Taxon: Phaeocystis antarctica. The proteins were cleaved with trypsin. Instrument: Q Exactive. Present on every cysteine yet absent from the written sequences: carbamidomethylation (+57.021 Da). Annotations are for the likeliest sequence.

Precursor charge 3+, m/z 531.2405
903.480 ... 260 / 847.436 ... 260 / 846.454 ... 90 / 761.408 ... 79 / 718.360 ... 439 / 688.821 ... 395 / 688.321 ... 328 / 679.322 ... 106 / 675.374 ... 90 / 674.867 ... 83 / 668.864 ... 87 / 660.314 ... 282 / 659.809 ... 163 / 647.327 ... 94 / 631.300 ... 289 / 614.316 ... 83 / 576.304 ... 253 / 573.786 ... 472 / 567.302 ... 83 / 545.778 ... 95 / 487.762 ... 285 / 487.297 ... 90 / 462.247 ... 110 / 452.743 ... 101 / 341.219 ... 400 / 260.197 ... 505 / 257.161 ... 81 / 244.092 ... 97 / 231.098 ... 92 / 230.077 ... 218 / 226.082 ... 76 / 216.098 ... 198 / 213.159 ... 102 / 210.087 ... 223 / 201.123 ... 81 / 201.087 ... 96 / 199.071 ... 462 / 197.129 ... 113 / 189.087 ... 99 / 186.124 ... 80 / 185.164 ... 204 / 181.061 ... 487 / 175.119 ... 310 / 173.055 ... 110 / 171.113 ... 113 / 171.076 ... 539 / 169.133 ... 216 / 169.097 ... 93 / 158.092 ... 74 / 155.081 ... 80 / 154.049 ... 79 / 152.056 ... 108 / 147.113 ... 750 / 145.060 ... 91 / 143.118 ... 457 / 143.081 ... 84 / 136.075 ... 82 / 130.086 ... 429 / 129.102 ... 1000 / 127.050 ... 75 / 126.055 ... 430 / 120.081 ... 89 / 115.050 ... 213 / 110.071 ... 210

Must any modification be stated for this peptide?
No modification to report.

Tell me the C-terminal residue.
Lysine, i.e. K.

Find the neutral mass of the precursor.
Computed: 1590.700 Da. Method: (m/z − 1.00728) × 3.

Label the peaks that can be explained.
| m/z | ion |
|---|---|
| 147.113 | y1 |
| 260.197 | y2 |
| 647.327 | y5 |
| 718.360 | y6 |
| 846.454 | y7 |
| 487.762 | y9²⁺ |
| 573.786 | y11²⁺ |
| 631.300 | y12²⁺ |
| 659.809 | y13²⁺ |
| 688.321 | y14²⁺ |
| 129.102 | y1-H2O |
| 130.086 | y1-NH3 |
| 679.322 | y14-H2O²⁺ |
| 199.071 | b2-H2O |
| 189.087 | a2 |
| 230.077 | GGD internal |
| 244.092 | DGA internal |
| 257.161 | GAK internal |
| 688.821 | y14²⁺ isotope |

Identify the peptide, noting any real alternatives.
* ESGGDGDGAKAEEEIK | secure, 99%